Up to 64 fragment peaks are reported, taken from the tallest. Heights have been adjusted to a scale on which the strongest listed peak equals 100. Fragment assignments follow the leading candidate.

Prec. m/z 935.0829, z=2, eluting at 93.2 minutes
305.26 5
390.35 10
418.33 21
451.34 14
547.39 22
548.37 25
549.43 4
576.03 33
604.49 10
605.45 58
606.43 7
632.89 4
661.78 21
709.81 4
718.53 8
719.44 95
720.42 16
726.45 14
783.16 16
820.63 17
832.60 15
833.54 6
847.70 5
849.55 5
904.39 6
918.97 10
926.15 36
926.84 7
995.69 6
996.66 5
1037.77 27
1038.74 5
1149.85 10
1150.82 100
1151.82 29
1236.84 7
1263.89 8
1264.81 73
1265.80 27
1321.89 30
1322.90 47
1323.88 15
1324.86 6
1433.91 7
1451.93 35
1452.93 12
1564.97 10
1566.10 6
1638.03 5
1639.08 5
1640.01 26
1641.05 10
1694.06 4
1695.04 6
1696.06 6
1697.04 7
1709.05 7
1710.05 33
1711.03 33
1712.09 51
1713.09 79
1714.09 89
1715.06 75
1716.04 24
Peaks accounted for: 451.34 y1 +K[+304.2071]; 548.37 y2 +P; 605.45 y3 +G; 1037.77 y4 +K[+304.2071]; 1150.82 y5 +L; 576.03 y5^2; 1265.80 y6 +D; 1322.90 y7 +G; 1451.93 y8 +E; 726.45 y8^2; 418.33 b1 +[+304.2071]-L; 547.39 b2 +E; 604.49 b3 +G; 719.44 b4 +D; 832.60 b5 +L; 1264.81 b6 +K[+304.2071]; 632.89 b6^2; 1321.89 b7 +G; 1433.91 y8-18; 390.35 a1; 1236.84 a6; 661.78 y7^2 or b7^2; 926.15 parent-18^2; 549.43 y2 isotope; 606.43 y3 isotope; 720.42 b4 isotope; 833.54 b5 isotope; 1038.74 y4 isotope; 1151.82 y5 isotope; 1323.88 y7 isotope; 1452.93 y8 isotope
Putative peptide: [+304.2071]-LEGDLK[+304.2071]GPK[+304.2071]
Match confidence: 50%
Could also be: [+304.2071]-IEGDLK[+304.2071]GPK[+304.2071] 50%
The sequence fits with Ile and with Leu.
Measured neutral mass: 1868.151 Da

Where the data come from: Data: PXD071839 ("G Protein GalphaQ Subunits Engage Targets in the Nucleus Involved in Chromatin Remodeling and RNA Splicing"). Sampled organism(s): Homo sapiens. Conditions of this sample: strain: HEK293A; material: cells; extract: streptavidin pulldown of biotinylated proteins; multiplexed conditions: Galphaq(Q209L)-TurboID, Galphaq(wild type)-TurboID, TurboID-CaaX control. Protein digestion was performed with trypsin. Setup: Orbitrap Fusion, CID. Fragment m/z values are accurate only to about 0.5.